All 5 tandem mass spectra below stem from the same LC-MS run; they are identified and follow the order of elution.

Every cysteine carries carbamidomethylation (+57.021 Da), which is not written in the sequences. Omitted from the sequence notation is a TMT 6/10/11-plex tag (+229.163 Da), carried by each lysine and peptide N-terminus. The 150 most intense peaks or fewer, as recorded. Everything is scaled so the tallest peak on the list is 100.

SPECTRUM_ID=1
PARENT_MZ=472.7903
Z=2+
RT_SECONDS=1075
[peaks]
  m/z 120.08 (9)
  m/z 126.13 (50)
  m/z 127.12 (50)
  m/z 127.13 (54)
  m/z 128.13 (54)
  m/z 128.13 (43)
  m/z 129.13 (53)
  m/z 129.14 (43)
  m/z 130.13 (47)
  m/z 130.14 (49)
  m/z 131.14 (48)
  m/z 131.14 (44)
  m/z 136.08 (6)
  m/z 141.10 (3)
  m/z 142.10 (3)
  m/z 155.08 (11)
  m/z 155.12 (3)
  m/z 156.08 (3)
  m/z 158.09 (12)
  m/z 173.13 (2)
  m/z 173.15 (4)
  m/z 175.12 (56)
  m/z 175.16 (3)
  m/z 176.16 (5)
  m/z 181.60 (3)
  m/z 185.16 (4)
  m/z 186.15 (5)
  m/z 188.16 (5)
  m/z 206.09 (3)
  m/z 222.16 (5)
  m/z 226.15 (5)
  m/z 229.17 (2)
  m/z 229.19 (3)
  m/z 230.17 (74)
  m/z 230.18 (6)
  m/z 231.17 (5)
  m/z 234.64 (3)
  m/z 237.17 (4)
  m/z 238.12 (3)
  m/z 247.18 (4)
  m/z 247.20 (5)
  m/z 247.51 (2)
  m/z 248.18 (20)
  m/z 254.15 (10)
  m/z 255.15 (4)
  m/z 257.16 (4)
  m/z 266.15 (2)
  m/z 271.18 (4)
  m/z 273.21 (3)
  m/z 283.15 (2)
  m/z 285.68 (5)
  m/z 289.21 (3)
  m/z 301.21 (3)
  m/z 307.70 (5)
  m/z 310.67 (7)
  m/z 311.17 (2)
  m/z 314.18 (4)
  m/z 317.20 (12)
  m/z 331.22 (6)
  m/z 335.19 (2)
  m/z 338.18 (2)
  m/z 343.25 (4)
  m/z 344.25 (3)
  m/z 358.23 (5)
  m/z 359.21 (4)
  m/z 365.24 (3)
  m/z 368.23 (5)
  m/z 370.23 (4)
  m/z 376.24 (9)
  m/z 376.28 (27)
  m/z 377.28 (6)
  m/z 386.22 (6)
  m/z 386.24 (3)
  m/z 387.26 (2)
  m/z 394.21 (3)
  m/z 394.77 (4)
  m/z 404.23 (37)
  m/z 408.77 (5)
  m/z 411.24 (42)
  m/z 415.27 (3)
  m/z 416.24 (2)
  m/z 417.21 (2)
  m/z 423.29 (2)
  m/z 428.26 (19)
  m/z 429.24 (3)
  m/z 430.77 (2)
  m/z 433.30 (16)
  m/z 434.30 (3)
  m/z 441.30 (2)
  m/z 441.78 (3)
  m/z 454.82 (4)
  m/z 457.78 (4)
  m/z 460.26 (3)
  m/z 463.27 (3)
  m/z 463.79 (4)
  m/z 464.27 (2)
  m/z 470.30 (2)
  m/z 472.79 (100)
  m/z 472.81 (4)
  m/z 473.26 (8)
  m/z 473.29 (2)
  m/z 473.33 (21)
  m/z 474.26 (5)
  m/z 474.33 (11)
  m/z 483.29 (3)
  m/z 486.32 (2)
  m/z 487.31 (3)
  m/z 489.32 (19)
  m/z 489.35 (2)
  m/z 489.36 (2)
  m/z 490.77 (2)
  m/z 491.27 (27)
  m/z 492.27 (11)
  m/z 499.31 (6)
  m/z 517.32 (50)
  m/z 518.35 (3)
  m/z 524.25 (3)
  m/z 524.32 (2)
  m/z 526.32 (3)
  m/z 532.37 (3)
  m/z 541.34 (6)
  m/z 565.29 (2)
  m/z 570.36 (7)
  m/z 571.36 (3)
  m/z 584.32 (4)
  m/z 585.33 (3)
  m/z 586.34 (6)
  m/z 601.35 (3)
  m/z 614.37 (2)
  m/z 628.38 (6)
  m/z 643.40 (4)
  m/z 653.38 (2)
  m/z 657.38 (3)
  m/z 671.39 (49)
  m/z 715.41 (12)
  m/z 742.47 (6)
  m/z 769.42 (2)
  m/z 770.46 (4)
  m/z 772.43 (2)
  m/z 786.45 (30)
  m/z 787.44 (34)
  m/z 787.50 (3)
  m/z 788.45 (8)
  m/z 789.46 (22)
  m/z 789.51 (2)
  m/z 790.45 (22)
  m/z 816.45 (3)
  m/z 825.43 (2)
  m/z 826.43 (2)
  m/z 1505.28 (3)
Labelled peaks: 175.12 y1, 428.26 y4, 541.34 y5, 271.18 y5++, 628.38 y6, 317.20 b1, 404.23 b2, 517.32 b3, 614.37 b4, 671.39 b5, 770.46 b6, 158.09 y1-NH3, 257.16 y2-NH3, 314.18 y3-NH3, 411.24 y4-NH3, 524.32 y5-NH3, 386.22 b2-H2O, 499.31 b3-H2O, 653.38 b5-H2O, 289.21 a1, 376.24 a2, 489.32 a3, 643.40 a5, 742.47 a6, 463.79 p-H2O++, 472.79 p++, 254.15 int. PGV, 230.17 tag ion, 126.13 tag reporter, 127.12 tag reporter, 127.13 tag reporter, 128.13 tag reporter, 128.13 tag reporter, 129.13 tag reporter, 129.14 tag reporter, 130.13 tag reporter, 130.14 tag reporter, 131.14 tag reporter, 131.14 tag reporter, 231.17 tag ion iso1, 473.29 p++ iso1
Top hit: SSLPGVR
Estimated confidence: high, 99%
PTMs: only the fixed ones
Formula: C38[13C]4H74N11[15N]O12
Error: +0.7 ppm
Explained intensity: 64%
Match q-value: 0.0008
Observed mass: 943.566 Da

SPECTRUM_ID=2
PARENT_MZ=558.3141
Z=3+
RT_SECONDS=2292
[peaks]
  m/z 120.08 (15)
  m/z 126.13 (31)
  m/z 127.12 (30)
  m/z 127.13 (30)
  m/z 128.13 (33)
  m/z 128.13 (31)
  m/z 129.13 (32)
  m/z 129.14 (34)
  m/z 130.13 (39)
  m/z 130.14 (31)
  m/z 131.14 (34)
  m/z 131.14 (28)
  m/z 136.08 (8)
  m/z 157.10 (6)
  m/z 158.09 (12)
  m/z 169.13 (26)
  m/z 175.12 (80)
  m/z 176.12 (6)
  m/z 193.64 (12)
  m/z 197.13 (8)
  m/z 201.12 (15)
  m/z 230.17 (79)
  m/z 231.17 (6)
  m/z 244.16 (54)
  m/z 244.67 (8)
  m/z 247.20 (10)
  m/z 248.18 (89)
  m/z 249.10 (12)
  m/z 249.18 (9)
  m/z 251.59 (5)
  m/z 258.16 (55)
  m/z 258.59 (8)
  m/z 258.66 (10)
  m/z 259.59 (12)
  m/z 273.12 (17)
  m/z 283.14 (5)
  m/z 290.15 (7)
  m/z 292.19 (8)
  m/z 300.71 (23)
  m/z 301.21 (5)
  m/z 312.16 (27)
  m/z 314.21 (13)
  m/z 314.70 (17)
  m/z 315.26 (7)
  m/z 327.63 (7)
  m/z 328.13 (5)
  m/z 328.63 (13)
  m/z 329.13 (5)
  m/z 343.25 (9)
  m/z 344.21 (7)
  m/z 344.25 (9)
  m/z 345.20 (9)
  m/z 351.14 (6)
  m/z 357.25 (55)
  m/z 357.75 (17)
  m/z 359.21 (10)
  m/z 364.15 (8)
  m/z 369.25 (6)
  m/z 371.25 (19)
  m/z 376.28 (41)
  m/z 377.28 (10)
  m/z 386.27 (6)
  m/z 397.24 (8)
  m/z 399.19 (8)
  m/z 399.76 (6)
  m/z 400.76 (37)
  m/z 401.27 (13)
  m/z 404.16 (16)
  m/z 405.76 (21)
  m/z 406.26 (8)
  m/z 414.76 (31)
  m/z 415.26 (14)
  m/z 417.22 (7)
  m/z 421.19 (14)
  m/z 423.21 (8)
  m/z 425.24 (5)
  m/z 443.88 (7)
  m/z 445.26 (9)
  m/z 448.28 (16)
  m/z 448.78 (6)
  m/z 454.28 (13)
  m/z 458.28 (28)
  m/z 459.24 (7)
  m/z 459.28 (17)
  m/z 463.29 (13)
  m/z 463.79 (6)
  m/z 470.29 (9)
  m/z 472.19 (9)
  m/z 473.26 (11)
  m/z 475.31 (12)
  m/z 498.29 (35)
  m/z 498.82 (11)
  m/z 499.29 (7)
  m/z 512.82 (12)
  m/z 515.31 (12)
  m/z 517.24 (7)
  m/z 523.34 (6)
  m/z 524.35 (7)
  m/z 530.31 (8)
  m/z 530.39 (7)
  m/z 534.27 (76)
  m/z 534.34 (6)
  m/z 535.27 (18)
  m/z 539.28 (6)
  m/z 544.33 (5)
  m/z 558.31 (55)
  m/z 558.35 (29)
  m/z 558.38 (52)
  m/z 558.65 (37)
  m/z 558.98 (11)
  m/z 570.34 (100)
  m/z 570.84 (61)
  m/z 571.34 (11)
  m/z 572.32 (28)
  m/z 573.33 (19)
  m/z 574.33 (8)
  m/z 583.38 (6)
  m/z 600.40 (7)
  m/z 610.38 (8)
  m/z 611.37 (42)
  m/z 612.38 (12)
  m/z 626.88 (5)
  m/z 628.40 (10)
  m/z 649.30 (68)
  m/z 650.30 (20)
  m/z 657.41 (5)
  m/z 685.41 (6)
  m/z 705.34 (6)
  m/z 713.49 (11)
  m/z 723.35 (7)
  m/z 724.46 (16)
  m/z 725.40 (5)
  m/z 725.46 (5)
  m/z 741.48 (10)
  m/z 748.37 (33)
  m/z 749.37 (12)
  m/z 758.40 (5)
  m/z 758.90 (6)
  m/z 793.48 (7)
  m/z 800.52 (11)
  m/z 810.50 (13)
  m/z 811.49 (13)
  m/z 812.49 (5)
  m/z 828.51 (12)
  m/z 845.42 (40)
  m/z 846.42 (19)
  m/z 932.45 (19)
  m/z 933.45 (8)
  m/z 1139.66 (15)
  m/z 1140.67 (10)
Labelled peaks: 175.12 y1, 290.15 y2, 421.19 y3, 534.27 y4, 649.30 y5, 748.37 y6, 845.42 y7, 423.21 y7++, 932.45 y8, 386.27 b1, 193.64 b1++, 515.31 b2, 258.16 b2++, 628.40 b3, 314.70 b3++, 741.48 b4, 371.25 b4++, 828.51 b5, 414.76 b5++, 463.29 b6++, 512.82 b7++, 1139.66 b8, 570.34 b8++, 626.88 b9++, 158.09 y1-NH3, 273.12 y2-NH3, 404.16 y3-NH3, 517.24 y4-NH3, 498.29 b2-NH3, 611.37 b3-NH3, 724.46 b4-NH3, 810.50 b5-H2O, 811.49 b5-NH3, 405.76 b5-H2O++, 454.28 b6-H2O++, 600.40 a3, 713.49 a4, 800.52 a5, 558.31 p+++, 169.13 int. PV-CO, 197.13 int. PV, 201.12 int. LS, 312.16 int. PVD, 397.24 int. LSPV, 399.19 int. SPVD, 425.24 int. PVDI, 230.17 tag ion, 126.13 tag reporter, 127.12 tag reporter, 127.13 tag reporter, 128.13 tag reporter, 128.13 tag reporter, 129.13 tag reporter, 129.14 tag reporter, 130.13 tag reporter, 130.14 tag reporter, 131.14 tag reporter, 131.14 tag reporter, 176.12 y1 iso1, 231.17 tag ion iso1, 258.66 b2++ iso1, 406.26 b5-H2O++ iso1, 415.26 b5++ iso1, 463.79 b6++ iso1, 499.29 b2-NH3 iso1, 535.27 y4 iso1, 558.65 p+++ iso1, 558.98 p+++ iso2, 570.84 b8++ iso1, 571.34 b8++ iso2, 612.38 b3-NH3 iso1, 650.30 y5 iso1, 725.46 b4-NH3 iso1, 749.37 y6 iso1, 812.49 b5-NH3 iso1, 846.42 y7 iso1, 933.45 y8 iso1, 1140.67 b8 iso1
Top hit: REILSPVDIMDR
Estimated confidence: high, 99%
PTMs: only the fixed ones
Formula: C69[13C]4H126N19[15N]O22S
Error: +1.4 ppm
Explained intensity: 65%
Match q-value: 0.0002
Observed mass: 1671.920 Da

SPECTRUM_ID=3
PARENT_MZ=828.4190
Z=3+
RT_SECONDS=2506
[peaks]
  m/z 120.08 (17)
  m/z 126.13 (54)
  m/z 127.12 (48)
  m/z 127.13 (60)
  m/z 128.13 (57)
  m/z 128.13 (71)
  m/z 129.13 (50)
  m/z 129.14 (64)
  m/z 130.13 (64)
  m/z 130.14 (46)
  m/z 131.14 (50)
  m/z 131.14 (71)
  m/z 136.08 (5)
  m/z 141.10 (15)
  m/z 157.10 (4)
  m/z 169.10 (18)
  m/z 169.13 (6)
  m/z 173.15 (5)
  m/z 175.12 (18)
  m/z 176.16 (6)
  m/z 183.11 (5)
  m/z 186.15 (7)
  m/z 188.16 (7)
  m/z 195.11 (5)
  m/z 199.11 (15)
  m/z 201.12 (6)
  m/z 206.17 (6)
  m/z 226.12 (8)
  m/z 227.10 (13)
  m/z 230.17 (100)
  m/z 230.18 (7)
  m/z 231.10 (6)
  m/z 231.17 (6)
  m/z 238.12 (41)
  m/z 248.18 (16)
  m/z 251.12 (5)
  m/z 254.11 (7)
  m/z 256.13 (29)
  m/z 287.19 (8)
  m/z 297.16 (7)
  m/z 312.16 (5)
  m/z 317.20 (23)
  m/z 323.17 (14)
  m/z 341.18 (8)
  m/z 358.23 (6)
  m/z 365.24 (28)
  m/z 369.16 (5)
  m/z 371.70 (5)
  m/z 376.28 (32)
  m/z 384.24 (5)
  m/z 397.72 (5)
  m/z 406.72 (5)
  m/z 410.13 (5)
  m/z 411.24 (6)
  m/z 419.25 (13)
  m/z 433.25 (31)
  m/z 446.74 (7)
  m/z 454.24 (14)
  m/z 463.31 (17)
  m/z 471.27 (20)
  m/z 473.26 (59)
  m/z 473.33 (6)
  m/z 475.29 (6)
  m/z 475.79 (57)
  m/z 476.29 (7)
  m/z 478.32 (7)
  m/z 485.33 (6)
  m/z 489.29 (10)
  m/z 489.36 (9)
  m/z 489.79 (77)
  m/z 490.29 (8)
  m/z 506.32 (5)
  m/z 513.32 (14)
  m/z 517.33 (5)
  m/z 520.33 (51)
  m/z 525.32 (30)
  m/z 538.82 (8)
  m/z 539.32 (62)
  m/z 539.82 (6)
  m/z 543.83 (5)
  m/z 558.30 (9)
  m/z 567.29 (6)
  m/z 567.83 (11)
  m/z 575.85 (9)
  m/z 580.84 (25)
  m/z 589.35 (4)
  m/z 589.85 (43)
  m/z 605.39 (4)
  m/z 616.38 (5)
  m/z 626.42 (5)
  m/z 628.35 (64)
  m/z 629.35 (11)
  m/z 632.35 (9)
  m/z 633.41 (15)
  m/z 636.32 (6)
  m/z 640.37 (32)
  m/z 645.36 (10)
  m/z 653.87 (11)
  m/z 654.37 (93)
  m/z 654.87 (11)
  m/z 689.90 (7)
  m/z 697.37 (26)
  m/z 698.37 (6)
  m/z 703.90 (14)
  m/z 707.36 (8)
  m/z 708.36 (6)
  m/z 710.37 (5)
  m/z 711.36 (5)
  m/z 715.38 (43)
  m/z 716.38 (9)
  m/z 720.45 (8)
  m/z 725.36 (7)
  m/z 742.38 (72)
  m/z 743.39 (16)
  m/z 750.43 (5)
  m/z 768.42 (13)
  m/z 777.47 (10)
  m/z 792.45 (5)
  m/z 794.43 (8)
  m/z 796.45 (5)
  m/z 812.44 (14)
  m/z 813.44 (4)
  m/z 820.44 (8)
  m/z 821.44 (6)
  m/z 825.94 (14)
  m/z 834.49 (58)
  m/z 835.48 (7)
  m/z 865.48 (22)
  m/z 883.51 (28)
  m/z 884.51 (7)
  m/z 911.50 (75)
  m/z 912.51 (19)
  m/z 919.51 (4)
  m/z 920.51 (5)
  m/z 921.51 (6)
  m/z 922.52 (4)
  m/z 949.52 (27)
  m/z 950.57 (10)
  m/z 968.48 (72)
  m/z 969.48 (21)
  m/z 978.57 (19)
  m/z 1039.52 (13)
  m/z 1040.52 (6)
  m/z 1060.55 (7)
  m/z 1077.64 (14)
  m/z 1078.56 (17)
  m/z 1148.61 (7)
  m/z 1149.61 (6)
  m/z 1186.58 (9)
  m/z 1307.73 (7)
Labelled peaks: 175.12 y1, 471.27 y5, 558.30 y6, 323.17 y7++, 742.38 y8, 371.70 y8++, 968.48 y10, 1039.52 y11, 1186.58 y12, 317.20 b1, 513.32 b3, 628.35 b4, 715.38 b5, 812.44 b6, 911.50 b7, 454.24 y5-NH3, 725.36 y8-NH3, 697.37 b5-H2O, 794.43 b6-H2O, 1148.61 b10-H2O, 485.33 a3, 883.51 a7, 226.12 int. PGA, 238.12 int. PAS-H2O, 256.13 int. PAS, 297.16 int. PGAA, 312.16 int. PVD, 120.08 imm. F, 230.17 tag ion, 126.13 tag reporter, 127.12 tag reporter, 127.13 tag reporter, 128.13 tag reporter, 128.13 tag reporter, 129.13 tag reporter, 129.14 tag reporter, 130.13 tag reporter, 130.14 tag reporter, 131.14 tag reporter, 131.14 tag reporter, 231.17 tag ion iso1, 629.35 b4 iso1, 698.37 b5-H2O iso1, 716.38 b5 iso1, 743.39 y8 iso1, 813.44 b6 iso1, 884.51 a7 iso1, 912.51 b7 iso1, 969.48 y10 iso1, 1040.52 y11 iso1, 1149.61 b10-H2O iso1
Top hit: SPVDSPVPASMFAPEPSSPGAAR
Estimated confidence: high, 99%
PTMs: only the fixed ones
Formula: C106[13C]4H172N27[15N]O35S
Error: -0.5 ppm
Explained intensity: 52%
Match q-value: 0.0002
Observed mass: 2482.235 Da

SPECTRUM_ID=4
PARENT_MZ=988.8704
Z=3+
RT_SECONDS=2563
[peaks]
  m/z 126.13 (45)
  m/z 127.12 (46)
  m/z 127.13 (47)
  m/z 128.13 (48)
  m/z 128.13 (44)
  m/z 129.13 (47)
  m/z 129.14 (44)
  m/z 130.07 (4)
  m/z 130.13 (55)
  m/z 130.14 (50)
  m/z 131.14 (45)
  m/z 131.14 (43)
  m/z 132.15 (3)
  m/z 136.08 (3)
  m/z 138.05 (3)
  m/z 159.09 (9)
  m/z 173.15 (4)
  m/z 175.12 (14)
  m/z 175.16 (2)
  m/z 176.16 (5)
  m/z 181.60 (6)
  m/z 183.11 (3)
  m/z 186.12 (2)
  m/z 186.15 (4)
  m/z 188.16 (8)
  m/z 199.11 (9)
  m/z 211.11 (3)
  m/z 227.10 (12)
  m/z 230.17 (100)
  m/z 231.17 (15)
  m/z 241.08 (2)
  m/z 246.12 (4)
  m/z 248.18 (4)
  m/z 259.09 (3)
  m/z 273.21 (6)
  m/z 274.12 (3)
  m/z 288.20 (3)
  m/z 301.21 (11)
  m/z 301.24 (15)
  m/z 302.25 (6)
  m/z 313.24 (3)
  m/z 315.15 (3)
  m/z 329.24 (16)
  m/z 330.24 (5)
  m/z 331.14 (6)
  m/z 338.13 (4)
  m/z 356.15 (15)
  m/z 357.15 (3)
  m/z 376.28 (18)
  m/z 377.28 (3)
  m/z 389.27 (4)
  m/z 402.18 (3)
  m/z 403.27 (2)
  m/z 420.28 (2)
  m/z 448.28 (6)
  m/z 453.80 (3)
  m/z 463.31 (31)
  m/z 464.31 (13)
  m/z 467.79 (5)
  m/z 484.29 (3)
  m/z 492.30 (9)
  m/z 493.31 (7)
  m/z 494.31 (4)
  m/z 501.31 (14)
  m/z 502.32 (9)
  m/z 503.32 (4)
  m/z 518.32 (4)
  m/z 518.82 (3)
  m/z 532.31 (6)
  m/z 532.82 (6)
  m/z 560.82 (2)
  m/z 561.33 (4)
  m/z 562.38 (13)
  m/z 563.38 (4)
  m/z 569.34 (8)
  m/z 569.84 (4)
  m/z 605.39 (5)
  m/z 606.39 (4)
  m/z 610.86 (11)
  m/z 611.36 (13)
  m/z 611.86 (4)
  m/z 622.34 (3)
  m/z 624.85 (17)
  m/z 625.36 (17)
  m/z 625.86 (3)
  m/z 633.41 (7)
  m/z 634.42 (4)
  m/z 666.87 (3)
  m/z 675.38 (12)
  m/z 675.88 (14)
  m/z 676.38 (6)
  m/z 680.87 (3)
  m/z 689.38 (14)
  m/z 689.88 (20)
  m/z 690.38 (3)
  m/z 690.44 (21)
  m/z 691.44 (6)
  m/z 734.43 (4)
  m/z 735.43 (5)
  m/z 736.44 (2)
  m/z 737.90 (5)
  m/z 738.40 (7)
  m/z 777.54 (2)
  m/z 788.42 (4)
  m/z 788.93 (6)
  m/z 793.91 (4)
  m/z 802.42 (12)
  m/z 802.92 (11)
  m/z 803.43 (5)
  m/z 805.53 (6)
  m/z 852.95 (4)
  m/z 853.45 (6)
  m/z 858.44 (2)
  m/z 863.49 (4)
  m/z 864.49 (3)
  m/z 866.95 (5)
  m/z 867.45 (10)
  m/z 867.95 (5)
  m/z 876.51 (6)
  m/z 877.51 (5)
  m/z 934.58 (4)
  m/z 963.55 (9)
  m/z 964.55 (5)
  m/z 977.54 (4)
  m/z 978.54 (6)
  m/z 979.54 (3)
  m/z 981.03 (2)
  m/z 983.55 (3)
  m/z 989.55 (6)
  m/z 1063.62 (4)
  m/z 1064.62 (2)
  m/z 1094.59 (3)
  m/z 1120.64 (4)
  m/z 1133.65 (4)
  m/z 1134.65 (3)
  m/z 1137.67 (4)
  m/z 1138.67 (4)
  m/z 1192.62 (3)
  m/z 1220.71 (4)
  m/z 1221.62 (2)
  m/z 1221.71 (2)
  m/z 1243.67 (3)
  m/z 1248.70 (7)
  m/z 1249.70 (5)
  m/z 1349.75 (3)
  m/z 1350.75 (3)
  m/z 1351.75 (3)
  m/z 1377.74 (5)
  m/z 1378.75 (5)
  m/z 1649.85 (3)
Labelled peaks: 376.28 y1, 463.31 y2, 562.38 y3, 633.41 y4, 690.44 y5, 876.51 y6, 963.55 y7, 1133.65 y9, 301.21 b1, 448.28 b2, 805.53 b3, 403.27 b3++, 934.58 b4, 467.79 b4++, 1063.62 b5, 532.31 b5++, 1120.64 b6, 560.82 b6++, 1248.70 b7, 624.85 b7++, 1377.74 b8, 689.38 b8++, 737.90 b9++, 802.42 b10++, 866.95 b11++, 680.87 b8-NH3++, 793.91 b10-NH3++, 858.44 b11-NH3++, 273.21 a1, 420.28 a2, 777.54 a3, 1220.71 a7, 1349.75 a8, 315.15 int. WGA, 331.14 int. SWG, 338.13 int. EPE-H2O, 356.15 int. EPE, 402.18 int. SWGA, 159.09 imm. W, 230.17 tag ion, 126.13 tag reporter, 127.12 tag reporter, 127.13 tag reporter, 128.13 tag reporter, 128.13 tag reporter, 129.13 tag reporter, 129.14 tag reporter, 130.13 tag reporter, 130.14 tag reporter, 131.14 tag reporter, 131.14 tag reporter, 132.15 tag reporter iso1, 231.17 tag ion iso1, 357.15 int. EPE iso1, 377.28 y1 iso1, 464.31 y2 iso1, 532.82 b5++ iso1, 563.38 y3 iso1, 625.36 b7++ iso1, 625.86 b7++ iso2, 634.42 y4 iso1, 689.88 b8++ iso1, 690.38 b8++ iso2, 691.44 y5 iso1, 738.40 b9++ iso1, 802.92 b10++ iso1, 803.43 b10++ iso2, 867.45 b11++ iso1, 867.95 b11++ iso2, 877.51 y6 iso1, 964.55 y7 iso1, 1064.62 b5 iso1, 1134.65 y9 iso1, 1221.71 a7 iso1, 1249.70 b7 iso1, 1350.75 a8 iso1, 1351.75 a8 iso2, 1378.75 b8 iso1
Top hit: AFKEEGQEPEEVGISWGAVSK
Estimated confidence: high, 99%
PTMs: only the fixed ones
Formula: C125[13C]12H213N28[15N]3O41
Error: +1.5 ppm
Explained intensity: 74%
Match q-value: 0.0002
Observed mass: 2963.589 Da

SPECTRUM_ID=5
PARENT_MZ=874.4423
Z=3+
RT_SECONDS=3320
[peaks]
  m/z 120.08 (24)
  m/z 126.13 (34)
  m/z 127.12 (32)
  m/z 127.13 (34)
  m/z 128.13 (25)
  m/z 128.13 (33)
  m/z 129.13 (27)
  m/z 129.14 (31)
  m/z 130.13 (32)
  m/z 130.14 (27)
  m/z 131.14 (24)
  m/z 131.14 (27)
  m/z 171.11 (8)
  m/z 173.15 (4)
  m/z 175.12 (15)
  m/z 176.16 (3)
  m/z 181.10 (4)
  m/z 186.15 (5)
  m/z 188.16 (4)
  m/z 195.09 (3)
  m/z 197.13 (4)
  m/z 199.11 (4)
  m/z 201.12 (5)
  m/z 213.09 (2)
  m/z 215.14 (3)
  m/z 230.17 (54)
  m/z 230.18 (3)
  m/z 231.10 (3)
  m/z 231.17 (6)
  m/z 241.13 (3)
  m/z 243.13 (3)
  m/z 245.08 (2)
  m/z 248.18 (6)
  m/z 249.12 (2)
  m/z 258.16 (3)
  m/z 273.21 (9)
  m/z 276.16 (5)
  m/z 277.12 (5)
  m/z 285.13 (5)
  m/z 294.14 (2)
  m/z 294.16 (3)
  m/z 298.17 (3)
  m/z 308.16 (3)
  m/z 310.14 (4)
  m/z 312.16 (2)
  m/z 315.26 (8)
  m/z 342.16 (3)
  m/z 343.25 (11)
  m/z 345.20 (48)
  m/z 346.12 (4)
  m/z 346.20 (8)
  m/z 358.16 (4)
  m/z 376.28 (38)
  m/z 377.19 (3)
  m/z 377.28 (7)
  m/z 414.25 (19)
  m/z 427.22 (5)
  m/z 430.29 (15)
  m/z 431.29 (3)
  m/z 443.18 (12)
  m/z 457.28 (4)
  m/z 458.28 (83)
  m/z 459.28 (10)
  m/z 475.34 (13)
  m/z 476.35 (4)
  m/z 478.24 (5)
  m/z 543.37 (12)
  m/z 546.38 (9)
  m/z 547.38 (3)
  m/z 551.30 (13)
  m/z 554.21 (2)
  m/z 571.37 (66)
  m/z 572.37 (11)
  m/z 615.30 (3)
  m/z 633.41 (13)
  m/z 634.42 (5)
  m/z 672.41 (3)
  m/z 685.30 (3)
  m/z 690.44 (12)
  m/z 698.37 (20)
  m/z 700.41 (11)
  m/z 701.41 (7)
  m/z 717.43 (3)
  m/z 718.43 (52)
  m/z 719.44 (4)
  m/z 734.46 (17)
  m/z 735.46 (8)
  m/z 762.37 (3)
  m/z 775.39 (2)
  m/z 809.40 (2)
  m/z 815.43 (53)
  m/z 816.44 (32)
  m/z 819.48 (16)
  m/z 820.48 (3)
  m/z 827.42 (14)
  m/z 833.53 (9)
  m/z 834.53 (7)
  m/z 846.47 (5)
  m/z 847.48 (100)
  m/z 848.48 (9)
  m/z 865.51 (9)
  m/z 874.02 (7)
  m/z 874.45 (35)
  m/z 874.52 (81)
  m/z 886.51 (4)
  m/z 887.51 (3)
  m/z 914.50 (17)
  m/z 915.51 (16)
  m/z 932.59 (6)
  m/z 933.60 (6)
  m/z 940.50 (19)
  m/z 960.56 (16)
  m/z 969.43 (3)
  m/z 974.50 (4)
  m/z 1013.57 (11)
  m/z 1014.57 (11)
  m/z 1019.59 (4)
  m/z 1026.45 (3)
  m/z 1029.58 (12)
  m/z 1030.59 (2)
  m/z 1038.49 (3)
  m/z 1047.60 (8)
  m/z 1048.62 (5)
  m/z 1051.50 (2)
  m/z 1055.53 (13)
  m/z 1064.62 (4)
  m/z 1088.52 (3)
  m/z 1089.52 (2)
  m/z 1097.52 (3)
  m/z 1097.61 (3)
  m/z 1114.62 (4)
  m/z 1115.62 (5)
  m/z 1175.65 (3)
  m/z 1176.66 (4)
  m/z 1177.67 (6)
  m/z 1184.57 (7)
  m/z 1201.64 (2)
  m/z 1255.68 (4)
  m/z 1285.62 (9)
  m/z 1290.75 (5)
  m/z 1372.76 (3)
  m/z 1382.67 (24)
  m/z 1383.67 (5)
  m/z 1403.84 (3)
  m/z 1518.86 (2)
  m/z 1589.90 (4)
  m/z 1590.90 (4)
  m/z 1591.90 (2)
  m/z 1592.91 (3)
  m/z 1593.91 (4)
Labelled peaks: 175.12 y1, 478.24 y4, 615.30 y5, 308.16 y5++, 762.37 y6, 343.25 b1, 458.28 b2, 571.37 b3, 718.43 b4, 847.48 b5, 960.56 b6, 1047.60 b7, 1175.65 b8, 258.16 y2-CH4SO, 414.25 y4-CH4SO, 551.30 y5-CH4SO, 276.16 y5-CH4SO++, 698.37 y6-CH4SO, 827.42 y7-CH4SO, 940.50 y8-CH4SO, 1055.53 y9-CH4SO, 1184.57 y10-CH4SO, 1285.62 y11-CH4SO, 1382.67 y12-CH4SO, 1029.58 b7-H2O, 1255.68 b9-NH3, 315.26 a1, 430.29 a2, 543.37 a3, 690.44 a4, 819.48 a5, 1019.59 a7, 294.16 int. HGV, 342.16 int. FHG, 346.12 int. TED, 358.16 int. EDL, 443.18 int. PTED, 685.30 int. PTEDLE, 120.08 imm. F, 230.17 tag ion, 126.13 tag reporter, 127.12 tag reporter, 127.13 tag reporter, 128.13 tag reporter, 128.13 tag reporter, 129.13 tag reporter, 129.14 tag reporter, 130.13 tag reporter, 130.14 tag reporter, 131.14 tag reporter, 131.14 tag reporter, 231.17 tag ion iso1, 431.29 a2 iso1, 459.28 b2 iso1, 572.37 b3 iso1, 719.44 b4 iso1, 820.48 a5 iso1, 848.48 b5 iso1, 1030.59 b7-H2O iso1, 1176.66 b8 iso1, 1177.67 b8 iso2, 1383.67 y12-CH4SO iso1
Top hit: LDLFEISQPTEDLEFHGVM(+15.99)R
Estimated confidence: high, 99%
PTMs: oxidation on M19
Formula: C114[13C]4H182N27[15N]O37S
Error: +0.2 ppm
Explained intensity: 61%
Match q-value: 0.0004
Observed mass: 2620.305 Da

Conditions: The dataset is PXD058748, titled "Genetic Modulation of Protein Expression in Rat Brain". The sample was taken from Rattus norvegicus. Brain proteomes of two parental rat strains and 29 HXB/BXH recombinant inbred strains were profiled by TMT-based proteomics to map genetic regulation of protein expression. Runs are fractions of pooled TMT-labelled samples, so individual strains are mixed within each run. Recorded for this sample: material: whole brain. The peptides result from digestion with trypsin. The measurements used Orbitrap Fusion as the mass spectrometer and HCD for fragmentation.